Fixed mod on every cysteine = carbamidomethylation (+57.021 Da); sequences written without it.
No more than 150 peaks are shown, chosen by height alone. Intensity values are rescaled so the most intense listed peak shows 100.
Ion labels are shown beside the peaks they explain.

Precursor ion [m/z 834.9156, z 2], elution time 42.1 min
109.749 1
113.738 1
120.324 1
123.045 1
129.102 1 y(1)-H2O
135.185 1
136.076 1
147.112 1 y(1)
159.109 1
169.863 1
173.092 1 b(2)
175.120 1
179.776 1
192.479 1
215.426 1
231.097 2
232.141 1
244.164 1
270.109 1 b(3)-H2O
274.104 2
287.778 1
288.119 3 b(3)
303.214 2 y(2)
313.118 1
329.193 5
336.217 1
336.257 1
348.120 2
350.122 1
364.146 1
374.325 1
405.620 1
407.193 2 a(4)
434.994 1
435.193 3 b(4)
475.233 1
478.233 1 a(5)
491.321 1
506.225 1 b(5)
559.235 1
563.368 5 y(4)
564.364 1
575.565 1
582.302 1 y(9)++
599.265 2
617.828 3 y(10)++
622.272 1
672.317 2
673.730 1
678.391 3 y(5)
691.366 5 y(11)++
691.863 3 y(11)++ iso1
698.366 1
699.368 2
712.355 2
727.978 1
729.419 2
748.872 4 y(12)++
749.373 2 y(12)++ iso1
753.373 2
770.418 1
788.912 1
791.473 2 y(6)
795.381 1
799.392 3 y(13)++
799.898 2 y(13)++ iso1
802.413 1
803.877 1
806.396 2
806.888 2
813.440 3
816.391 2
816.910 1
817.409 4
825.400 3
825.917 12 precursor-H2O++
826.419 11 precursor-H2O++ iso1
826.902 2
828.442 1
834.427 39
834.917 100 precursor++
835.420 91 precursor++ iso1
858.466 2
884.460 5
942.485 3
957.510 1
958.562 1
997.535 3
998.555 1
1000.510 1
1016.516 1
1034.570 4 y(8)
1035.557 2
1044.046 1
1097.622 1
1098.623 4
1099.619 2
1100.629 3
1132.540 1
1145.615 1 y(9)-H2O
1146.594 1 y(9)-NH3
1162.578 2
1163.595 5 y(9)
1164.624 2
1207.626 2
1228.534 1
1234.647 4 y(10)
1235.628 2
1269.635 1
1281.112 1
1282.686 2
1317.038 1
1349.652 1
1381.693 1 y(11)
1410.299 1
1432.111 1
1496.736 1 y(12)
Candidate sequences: {"ATDFAENELDLFRK": "high, 99%"}
PTMs: none
Elemental formula: C74H113N19O25
Monoisotopic mass: 1667.8155 Da
Precursor error: +0.7 ppm
Intensity explained: 62%
Bond coverage: 11 of 13
Order not shown by the fragments: N7-E8, L11-F12

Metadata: Sample conditions: run type: standard. Precursors were fragmented using HCD. The peptides are synthetic standards.